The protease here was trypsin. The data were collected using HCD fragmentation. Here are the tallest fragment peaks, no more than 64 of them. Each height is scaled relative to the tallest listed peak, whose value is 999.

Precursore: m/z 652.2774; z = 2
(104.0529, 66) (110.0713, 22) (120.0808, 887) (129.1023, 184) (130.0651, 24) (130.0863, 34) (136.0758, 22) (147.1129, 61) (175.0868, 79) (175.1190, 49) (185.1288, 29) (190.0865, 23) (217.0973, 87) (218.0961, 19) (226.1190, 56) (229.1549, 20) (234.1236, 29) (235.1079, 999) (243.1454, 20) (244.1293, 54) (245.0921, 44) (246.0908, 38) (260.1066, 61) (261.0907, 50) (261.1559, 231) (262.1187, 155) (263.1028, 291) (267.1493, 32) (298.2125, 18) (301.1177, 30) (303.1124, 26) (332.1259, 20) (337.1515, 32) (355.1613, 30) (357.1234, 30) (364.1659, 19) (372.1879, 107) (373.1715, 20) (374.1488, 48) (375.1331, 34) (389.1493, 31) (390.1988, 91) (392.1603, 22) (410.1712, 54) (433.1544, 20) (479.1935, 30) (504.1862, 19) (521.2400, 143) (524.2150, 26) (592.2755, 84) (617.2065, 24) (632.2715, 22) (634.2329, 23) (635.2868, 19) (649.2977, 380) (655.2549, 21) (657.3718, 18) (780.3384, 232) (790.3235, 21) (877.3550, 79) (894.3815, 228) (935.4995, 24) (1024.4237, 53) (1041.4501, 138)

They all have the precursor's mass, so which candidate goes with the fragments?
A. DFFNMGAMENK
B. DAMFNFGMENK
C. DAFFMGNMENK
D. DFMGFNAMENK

A

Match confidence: 99%
Fragment annotation:
| m/z | ion |
|---|---|
| 147.1129 | y1 |
| 261.1559 | y2 |
| 390.1988 | y3 |
| 521.2400 | y4 |
| 592.2755 | y5 |
| 649.2977 | y6 |
| 780.3384 | y7 |
| 894.3815 | y8 |
| 1041.4501 | y9 |
| 263.1028 | b2 |
| 410.1712 | b3 |
| 524.2150 | b4 |
| 655.2549 | b5 |
| 129.1023 | y1-H2O |
| 130.0863 | y1-NH3 |
| 243.1454 | y2-H2O |
| 244.1293 | y2-NH3 |
| 372.1879 | y3-H2O |
| 373.1715 | y3-NH3 |
| 632.2715 | y6-NH3 |
| 877.3550 | y8-NH3 |
| 1024.4237 | y9-NH3 |
| 245.0921 | b2-H2O |
| 392.1603 | b3-H2O |
| 235.1079 | a2 |
| 218.0961 | internal-NM-CO |
| 234.1236 | internal-FN-CO |
| 246.0908 | internal-NM |
| 260.1066 | internal-MGA |
| 261.0907 | internal-ME |
| 262.1187 | internal-FN |
| 303.1124 | internal-NMG |
| 332.1259 | internal-AME |
| 357.1234 | internal-MEN-H2O |
| 374.1488 | internal-NMGA |
| 375.1331 | internal-MEN |
| 389.1493 | internal-GAME |
| 104.0529 | imm. M |
| 120.0808 | imm. F |